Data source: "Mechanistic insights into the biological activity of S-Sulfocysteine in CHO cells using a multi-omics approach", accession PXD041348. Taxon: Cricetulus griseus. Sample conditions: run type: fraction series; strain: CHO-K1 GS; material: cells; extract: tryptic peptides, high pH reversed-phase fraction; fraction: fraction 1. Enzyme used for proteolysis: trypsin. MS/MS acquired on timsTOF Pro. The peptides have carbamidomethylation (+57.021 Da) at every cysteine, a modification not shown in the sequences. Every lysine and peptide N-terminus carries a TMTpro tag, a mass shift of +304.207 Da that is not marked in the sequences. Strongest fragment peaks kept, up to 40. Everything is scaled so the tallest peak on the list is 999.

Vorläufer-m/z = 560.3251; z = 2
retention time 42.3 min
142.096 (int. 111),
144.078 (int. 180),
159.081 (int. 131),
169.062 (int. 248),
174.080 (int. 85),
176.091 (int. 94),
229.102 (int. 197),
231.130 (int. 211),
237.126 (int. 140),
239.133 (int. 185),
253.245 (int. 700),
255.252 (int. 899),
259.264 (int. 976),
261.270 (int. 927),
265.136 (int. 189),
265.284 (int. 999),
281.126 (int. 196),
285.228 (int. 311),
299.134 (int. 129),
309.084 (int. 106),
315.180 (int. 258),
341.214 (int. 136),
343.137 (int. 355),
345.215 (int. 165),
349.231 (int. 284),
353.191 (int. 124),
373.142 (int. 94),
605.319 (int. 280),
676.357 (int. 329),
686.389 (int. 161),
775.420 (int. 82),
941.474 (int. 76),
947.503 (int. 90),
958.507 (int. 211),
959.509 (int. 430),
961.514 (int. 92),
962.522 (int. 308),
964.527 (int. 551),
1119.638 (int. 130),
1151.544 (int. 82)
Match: EGNAVAVR [90%]
Elemental formula: C41[13C]7H83N13[15N]2O15 | Calculated mass: 1118.6369 Da | Matched intensity: 9% | Protein: Scaffold protein ILK (ilk, C0SSX9) | Species: Cricetulus griseus
Peaks accounted for:
605.319  b(3)+
676.357  b(4)+
686.389  y(7)+
775.420  b(5)+
1119.638  precursor+